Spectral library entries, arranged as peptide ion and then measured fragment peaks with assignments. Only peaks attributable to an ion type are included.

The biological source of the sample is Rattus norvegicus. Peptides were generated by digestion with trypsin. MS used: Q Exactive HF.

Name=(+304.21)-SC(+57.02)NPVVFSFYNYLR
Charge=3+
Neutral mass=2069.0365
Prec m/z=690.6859
pic 120.081 / 29 immonium F
pic 136.076 / 29 immonium Y
pic 169.133 / 10 PV-CO internal
pic 175.119 / 9 y1+
pic 197.128 / 3 PV internal
pic 278.114 / 3 YN internal
pic 305.215 / 6 cleaved tag
pic 392.247 / 8 b1+
pic 552.277 / 12 b2+
pic 565.308 / 4 y4+
pic 638.325 / 7 a3+
pic 666.320 / 100 b3+
pic 728.373 / 11 y5+
pic 763.373 / 10 b4+
pic 834.445 / 7 a5+
pic 845.416 / 3 b5-NH3+
pic 862.440 / 14 b5+
pic 875.441 / 11 y6+
pic 961.510 / 2 b6+
pic 962.472 / 22 y7+
pic 1092.522 / 2 y8-NH3+
pic 1109.542 / 35 y8+
pic 1208.610 / 40 y9+
pic 1307.678 / 2 y10+
Confidence in the match: 99%